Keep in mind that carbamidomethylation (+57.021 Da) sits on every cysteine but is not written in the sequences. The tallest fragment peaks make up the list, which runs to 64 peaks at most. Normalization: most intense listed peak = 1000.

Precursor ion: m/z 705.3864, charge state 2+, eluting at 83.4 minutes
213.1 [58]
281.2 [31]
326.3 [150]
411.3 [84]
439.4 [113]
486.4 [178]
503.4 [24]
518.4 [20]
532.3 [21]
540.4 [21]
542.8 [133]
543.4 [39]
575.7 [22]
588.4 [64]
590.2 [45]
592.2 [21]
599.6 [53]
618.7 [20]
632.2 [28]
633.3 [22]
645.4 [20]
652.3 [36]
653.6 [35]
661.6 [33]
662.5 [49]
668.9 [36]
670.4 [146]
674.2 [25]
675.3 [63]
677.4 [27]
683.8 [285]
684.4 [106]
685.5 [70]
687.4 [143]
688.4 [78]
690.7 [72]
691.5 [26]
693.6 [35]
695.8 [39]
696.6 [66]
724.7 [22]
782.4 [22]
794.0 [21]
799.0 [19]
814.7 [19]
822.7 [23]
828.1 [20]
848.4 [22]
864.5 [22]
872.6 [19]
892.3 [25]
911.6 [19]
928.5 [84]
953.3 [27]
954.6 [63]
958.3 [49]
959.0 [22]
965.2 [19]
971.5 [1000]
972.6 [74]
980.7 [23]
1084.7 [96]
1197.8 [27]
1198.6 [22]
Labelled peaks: b2 = 213.1, b3 = 326.3, b4 = 439.4, y8^2+ = 486.4, b5-18 = 518.4, y9^2+ = 542.8, y5 = 588.4, y10^2+ = 599.6, b7 = 822.7, y8-17 = 954.6, y8 = 971.5, y8 isotope = 972.6, y9 = 1084.7, y10 = 1197.8, y10 isotope = 1198.6
Candidate peptides:
1. VLLIPK[Carbamyl]DPNDDK	about even, 40%
2. another sequence or form	about even, 60%

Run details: Source organism: Bacillus subtilis subsp. subtilis str. 168. Recorded for this sample: strain: 168 trp+; material: cells; extract: Lys-C digest; method: LTQ Orbitrap Elite, CID. The spectra were recorded with CID fragmentation. Fragment tolerance: 0.5 m/z.